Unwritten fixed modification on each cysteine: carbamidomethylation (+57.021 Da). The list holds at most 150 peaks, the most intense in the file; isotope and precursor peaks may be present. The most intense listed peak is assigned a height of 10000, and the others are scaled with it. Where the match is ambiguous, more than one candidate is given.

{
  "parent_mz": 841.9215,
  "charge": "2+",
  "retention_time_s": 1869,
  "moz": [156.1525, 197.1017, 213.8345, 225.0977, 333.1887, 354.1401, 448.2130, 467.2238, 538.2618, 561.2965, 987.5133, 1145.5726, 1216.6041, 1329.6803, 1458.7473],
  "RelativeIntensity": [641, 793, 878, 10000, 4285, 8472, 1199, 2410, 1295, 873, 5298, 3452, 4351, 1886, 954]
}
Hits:
1. SHEIAGTPTVEIN(+0.98)GTR [near certain, 99%]
Modified residues: deamidation on N13
Calculated mass: 1681.8271 Da
Matched intensity: 97%
Bond coverage: 8 of 15
Precursor neutral mass: 1681.828 Da
Stretches of unproven order: S1-H2, G6-T7, P8-E11, G14-R16
What each peak is:
- 225.0977: b2
- 354.1401: b3
- 987.5133: y9
- 1216.6041: y12
- 333.1887: y3
- 1145.5726: y11
- 467.2238: b4
- 1329.6803: y13
- 538.2618: b5
- 448.2130: y4
- 1458.7473: y14
- 561.2965: y5
- 197.1017: a2

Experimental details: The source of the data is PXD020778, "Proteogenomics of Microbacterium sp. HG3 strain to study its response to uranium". Biological source: Microbacterium sp. The study examines the proteome of Microbacterium sp. HG3 exposed to 10 µM uranyl nitrate compared with unexposed control cultures. Samples were taken 30 min, 4 h and 24 h after exposure, and spectra were searched against a protein database derived from the strain's complete genome. Sample details: strain: HG3. Digestion of the proteins employed trypsin. Acquisition was done on Q Exactive HF.